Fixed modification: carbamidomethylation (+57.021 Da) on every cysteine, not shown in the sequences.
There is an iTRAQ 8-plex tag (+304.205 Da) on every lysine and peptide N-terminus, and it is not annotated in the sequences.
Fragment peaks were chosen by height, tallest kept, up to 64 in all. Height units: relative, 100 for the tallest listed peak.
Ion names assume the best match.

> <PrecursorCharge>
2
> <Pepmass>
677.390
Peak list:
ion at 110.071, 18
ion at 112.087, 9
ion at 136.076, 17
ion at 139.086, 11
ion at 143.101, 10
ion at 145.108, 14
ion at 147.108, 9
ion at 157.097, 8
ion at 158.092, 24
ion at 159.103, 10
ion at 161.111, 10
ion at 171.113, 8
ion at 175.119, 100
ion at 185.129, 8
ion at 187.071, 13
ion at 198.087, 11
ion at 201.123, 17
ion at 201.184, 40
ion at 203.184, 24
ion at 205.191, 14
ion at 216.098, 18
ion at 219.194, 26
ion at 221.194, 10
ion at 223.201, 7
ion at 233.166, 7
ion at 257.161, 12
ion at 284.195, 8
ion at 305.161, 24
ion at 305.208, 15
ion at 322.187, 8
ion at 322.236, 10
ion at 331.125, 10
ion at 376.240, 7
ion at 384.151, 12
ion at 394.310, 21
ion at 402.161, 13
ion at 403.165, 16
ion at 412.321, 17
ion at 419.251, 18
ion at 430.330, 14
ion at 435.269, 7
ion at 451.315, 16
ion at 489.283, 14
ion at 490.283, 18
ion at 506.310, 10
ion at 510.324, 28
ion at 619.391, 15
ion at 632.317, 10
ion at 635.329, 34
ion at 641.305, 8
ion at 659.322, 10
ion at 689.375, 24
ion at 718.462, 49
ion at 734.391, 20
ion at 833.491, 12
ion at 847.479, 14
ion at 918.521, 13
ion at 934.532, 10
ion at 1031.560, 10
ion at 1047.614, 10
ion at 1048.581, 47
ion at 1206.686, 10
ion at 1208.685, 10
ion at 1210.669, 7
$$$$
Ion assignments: 175.119 [y1] | 322.187 [y2] | 435.269 [y3] | 506.310 [y4] | 619.391 [y5] | 718.462 [y6] | 833.491 [y7] | 934.532 [y8] | 158.092 [y1-NH3] | 305.161 [y2-NH3] | 489.283 [y4-NH3] | 284.195 [int VLA] | 112.087 [imm. R-NH3]
Ranked matches:
  DTDVLALFR	0.99
Matched intensity: 28%
Bonds covered: 8 of 8
From protein: Ribulose bisphosphate carboxylase large chain (rbcL, A0A1W6FBN7)
Observed mass: 1352.765 Da
Stretches of unproven order: none

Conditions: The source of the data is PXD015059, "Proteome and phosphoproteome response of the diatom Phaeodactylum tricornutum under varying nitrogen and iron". Organism(s): Phaeodactylum tricornutum. Sample details: material: cells. Peptides were produced with trypsin as the protease. Source instrument: LTQ Orbitrap Velos.